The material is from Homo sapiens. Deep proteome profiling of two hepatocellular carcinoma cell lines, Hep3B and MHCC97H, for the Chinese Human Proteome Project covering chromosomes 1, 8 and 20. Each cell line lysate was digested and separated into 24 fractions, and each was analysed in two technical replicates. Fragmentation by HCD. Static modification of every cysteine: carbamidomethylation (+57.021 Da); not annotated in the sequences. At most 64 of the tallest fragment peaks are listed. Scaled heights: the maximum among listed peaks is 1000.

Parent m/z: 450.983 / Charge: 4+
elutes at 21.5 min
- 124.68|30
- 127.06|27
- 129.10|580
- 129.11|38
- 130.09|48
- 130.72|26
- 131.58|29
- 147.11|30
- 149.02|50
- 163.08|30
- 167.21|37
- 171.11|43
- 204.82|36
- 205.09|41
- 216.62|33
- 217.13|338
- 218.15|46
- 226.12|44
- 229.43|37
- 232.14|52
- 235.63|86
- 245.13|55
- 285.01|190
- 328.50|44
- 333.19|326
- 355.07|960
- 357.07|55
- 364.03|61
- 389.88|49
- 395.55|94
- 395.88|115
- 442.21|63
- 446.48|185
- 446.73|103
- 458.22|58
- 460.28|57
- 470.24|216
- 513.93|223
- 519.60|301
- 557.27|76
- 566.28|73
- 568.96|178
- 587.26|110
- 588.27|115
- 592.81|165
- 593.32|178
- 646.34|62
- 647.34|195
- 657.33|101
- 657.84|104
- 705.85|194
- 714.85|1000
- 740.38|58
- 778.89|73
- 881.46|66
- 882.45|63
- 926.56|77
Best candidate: PFKDEFRPNLSHTGR
Confidence: high, 99%
PTMs: none
Monoisotopic mass: 1799.9067 Da
Share of listed intensity explained: 48%
Bonds covered: 10 of 14
Neutral mass: 1799.903 Da
Order not fixed by the main ion series: P1-F2, F6-R7, P8-N9, G14-R15
Fragment matches:
mz,ion
217.13,a2+
232.14,y2+
235.63,y4++
245.13,b2+
333.19,y3+
395.55,y10+++
395.88,y10+++ isotope
446.48,parent-H2O++++
446.73,parent-NH3++++
470.24,y4+
519.60,y13+++
557.27,y5+
566.28,b9++
592.81,y10++
657.33,y11++
657.84,b11-NH3++
705.85,y12-H2O++
714.85,y12++
778.89,y13++
881.46,y8+